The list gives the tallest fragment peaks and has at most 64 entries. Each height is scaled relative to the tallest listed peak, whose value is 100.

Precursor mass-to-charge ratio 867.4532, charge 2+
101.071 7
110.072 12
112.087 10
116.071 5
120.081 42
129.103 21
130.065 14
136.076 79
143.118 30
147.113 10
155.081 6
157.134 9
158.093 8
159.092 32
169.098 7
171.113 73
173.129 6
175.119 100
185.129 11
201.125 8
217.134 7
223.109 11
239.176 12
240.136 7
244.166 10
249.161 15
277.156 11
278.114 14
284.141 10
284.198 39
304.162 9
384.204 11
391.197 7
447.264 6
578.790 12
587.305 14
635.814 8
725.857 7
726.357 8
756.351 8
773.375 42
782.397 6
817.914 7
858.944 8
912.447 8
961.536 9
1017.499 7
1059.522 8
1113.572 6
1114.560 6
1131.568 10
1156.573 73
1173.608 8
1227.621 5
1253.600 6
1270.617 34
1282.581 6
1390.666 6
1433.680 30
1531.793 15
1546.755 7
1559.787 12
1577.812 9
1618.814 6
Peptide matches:
  VAIYNPFRPWWER 99%
Calculated mass: 1732.8838 Da; Error: +4.6 ppm; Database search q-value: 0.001; Precursor neutral mass: 1732.892 Da; Cleavage: one end was not made by the enzyme; Order not shown by the fragments: P6-R8, P9-W11
Ions assigned:
112.087,imm. R-17
120.081,imm. F
136.076,imm. Y
143.118,a2
157.134,int. AI-28
158.093,y1-17
159.092,imm. W
171.113,b2
175.119,y1
185.129,int. AI
249.161,int. IY-28
277.156,int. IY
278.114,int. YN
284.141,int. PW
284.198,b3
304.162,y2
391.197,int. IYN
447.264,b4
578.790,y8-17^2
587.305,y8^2
635.814,y9-17^2
725.857,y10^2
726.357,y10^2 iso1
756.351,y5-17
773.375,y5
782.397,y11^2
817.914,y12^2
858.944,p-17^2
912.447,y6-17
961.536,b8
1059.522,y7-17
1156.573,y8-17
1173.608,y8
1227.621,b10-17
1270.617,y9-17
1433.680,y10-17
1531.793,a12
1546.755,y11-17
1559.787,b12

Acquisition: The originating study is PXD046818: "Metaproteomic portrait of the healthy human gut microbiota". Sample conditions: organism: human gut metagenome; material: feces; clinical group: healthy. Enzyme used for proteolysis: trypsin. Which instrument and fragmentation? orbitrap and HCD.